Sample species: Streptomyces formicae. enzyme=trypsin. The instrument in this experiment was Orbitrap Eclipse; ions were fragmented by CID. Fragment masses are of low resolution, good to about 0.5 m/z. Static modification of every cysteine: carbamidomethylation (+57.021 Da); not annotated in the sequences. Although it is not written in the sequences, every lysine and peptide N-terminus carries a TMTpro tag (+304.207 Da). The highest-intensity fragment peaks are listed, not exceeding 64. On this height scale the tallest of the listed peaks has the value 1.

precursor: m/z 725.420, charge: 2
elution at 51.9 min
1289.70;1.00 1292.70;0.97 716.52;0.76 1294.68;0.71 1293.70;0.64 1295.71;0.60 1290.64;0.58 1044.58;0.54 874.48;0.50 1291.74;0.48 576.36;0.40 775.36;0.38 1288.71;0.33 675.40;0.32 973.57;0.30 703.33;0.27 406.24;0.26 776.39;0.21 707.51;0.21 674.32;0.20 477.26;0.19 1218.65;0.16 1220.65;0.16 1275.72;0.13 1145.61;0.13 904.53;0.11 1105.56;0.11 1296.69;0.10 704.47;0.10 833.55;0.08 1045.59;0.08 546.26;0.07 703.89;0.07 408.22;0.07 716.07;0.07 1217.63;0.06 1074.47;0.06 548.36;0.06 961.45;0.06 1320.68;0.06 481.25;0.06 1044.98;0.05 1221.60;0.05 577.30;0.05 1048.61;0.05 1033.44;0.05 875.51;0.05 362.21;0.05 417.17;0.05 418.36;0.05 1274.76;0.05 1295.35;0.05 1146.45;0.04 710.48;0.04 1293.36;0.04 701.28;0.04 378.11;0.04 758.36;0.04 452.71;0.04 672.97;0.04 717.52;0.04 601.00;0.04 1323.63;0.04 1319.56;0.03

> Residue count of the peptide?
Peptide length = 13 residues.

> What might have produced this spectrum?
TAVVTGAGSGIGR
Chance of being right: 99%
Alternatives: -

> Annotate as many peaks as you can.
546.26 y6, 674.32 y8, 775.36 y9, 874.48 y10, 973.57 y11, 1044.58 y12, 406.24 b1, 477.26 b2, 576.36 b3, 675.40 b4, 833.55 b6, 904.53 b7, 961.45 b8, 1048.61 b9, 1105.56 b10, 1218.65 b11, 1275.72 b12, 548.36 a3, 716.52 precursor-H2O^2, 577.30 b3 13C, 875.51 y10 13C

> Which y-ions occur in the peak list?
y6, y8, y9, y10, y11 and y12.

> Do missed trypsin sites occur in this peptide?
Missed cleavages: none.